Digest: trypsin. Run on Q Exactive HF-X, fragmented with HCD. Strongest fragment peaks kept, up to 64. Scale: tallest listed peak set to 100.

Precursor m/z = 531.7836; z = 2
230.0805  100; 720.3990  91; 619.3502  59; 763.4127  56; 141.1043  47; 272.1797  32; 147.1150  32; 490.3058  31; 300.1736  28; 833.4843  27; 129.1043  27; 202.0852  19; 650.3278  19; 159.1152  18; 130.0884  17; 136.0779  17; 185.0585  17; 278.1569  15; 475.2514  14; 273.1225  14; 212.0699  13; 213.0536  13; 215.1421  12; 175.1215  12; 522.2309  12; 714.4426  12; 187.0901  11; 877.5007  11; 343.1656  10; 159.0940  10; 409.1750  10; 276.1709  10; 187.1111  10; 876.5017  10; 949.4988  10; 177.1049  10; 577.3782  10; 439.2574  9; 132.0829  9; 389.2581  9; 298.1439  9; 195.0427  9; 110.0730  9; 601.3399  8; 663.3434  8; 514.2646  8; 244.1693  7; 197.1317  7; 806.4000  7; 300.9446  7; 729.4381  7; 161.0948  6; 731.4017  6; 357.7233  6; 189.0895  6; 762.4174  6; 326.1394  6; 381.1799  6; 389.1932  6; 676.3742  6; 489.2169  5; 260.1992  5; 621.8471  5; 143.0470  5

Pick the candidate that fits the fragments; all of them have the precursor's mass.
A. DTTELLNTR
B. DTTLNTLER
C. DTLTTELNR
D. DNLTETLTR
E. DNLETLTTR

It's D: DNLTETLTR.

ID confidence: 0.99
Annotation: 230.0805 = b2, 720.3990 = y6, 619.3502 = y5, 490.3058 = y4, 833.4843 = y7, 202.0852 = a2, 212.0699 = b2-H2O, 213.0536 = b2-NH3, 175.1215 = y1, 343.1656 = b3, 276.1709 = y2, 389.2581 = y3, 601.3399 = y5-H2O, 326.1394 = b3-NH3